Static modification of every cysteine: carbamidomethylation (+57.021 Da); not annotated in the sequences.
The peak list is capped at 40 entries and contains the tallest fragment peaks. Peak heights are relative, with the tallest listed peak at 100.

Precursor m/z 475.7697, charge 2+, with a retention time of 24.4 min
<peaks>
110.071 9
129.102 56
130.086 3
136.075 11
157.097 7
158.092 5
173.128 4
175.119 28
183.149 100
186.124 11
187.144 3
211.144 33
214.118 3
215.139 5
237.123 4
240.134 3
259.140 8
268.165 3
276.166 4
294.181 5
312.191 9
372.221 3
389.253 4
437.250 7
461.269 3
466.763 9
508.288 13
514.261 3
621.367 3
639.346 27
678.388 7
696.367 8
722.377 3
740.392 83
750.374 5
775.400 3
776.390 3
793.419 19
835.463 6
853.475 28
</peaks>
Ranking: {"PLTTSLYR": "highly likely, 95%"}
PTMs: none
Molecular formula: C43H71N11O13
Precursor error: +1.6 ppm
Matched intensity: 65%
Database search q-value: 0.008
Source protein: Cdc42 effector protein 2 (LOC106610854, A0A1S3SNP7)
Neutral mass: 949.525 Da
Matched peaks: Y immonium (136.075); y1-NH3 (158.092); y1 (175.119); a2 (183.149); int LT-CO (187.144); b2 (211.144); int LT (215.139); b3-H2O (294.181); b3 (312.191); p-H2O^2+ (466.763); y5 (639.346); y6-H2O (722.377); y6 (740.392); y7-H2O (835.463); y7 (853.475)

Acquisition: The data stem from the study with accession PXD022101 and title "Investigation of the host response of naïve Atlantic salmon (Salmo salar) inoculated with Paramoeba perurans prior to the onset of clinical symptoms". The biological material was derived from Salmo salar. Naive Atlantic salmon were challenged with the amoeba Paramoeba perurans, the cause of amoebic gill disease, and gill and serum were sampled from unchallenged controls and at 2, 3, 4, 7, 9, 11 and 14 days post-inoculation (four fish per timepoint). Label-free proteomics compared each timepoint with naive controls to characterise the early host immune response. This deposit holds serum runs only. Sample conditions: material: blood serum. Cleavage enzyme: trypsin. Peptides were fragmented with HCD and the spectra were recorded on Q Exactive.